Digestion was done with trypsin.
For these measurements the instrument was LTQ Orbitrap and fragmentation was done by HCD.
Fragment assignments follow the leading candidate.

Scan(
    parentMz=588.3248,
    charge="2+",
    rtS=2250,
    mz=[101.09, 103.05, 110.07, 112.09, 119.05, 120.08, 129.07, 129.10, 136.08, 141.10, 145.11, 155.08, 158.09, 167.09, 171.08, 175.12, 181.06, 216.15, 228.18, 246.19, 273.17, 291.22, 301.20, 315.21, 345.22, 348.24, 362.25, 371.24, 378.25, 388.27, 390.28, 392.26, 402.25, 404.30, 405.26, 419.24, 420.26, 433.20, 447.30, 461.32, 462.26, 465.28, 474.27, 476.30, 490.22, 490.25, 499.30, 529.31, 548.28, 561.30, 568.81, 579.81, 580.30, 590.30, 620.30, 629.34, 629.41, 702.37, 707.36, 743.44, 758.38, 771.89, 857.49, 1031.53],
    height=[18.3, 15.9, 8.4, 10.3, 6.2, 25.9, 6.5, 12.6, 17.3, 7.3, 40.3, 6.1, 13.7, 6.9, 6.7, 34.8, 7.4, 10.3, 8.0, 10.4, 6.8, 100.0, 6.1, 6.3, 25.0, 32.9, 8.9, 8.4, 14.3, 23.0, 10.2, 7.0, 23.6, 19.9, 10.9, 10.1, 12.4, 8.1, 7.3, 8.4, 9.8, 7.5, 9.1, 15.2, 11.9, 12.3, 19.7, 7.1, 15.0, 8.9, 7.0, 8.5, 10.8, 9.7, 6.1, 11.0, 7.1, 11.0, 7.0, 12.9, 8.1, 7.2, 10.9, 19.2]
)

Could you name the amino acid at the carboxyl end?
That is arginine (R).

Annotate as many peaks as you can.
y1 +R	175.12
y3 +GI	345.22
y4 +E	474.27
y7 +GVL	743.44
y8 +N	857.49
b2 +(itraq4)-C(pam)N	433.20
b3 +G	490.22
b5 +VL	702.37
y1-NH3	158.09
precursor-NH3^2+	579.81
imm. R-NH3	112.09
tag ion	145.11

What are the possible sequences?
(itraq4)-C(pam)NGVLEGIR
Reliability: 90%

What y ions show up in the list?
y1, y3, y4, y7 and y8.

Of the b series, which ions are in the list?
b2, b3 and b5.

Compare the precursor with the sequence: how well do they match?
The calculated value is m/z 588.3198, and the resulting error is +8.5 ppm.